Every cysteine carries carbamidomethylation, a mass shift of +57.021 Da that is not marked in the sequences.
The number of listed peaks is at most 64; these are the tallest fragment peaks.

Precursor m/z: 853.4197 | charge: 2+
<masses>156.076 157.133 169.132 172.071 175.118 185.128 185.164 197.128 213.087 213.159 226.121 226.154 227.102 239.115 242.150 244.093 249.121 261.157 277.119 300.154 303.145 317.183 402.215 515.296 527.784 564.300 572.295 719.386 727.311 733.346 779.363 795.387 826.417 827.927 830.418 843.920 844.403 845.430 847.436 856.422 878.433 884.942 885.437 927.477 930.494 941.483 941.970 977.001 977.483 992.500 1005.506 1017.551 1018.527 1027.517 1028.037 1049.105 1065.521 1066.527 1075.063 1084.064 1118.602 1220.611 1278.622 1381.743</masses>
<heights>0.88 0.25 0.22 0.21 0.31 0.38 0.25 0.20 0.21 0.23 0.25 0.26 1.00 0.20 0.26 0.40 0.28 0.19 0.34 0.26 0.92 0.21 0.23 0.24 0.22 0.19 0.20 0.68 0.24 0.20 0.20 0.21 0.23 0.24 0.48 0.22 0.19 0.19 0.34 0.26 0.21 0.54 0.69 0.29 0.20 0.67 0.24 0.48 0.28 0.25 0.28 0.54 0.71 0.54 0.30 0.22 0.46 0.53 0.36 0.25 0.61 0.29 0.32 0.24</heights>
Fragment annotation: y1+ = 156.076 | y2+ = 303.145 | y3+ = 402.215 | y4+ = 515.296 | y6+ = 719.386 | y7+ = 847.436 | y9+ = 1017.551 | y10+ = 1118.602 | y11+ = 1278.622 | b2+ = 185.128 | b3+ = 300.154 | y7-NH3+ = 830.418 | a2+ = 157.133
ID: LADQCTGLQGFLVFH
Est. probability: 99%
Modifications: only the fixed ones
Molecular formula: C77H116N20O22S
Mass error: -2.7 ppm
Explained intensity: 28%
Backbone bonds with an ion: 11 of 14
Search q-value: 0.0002
Cleavage: one end was not made by the enzyme
Order not shown by the fragments: L1-A2, G7-L8, G10-F11

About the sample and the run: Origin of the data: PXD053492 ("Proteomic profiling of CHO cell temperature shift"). Derived from Cricetulus griseus. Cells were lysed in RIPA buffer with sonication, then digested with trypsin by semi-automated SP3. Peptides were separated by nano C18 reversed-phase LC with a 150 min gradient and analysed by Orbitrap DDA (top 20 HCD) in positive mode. The enzyme used for digestion was trypsin. Run on Orbitrap Eclipse, fragmented with HCD.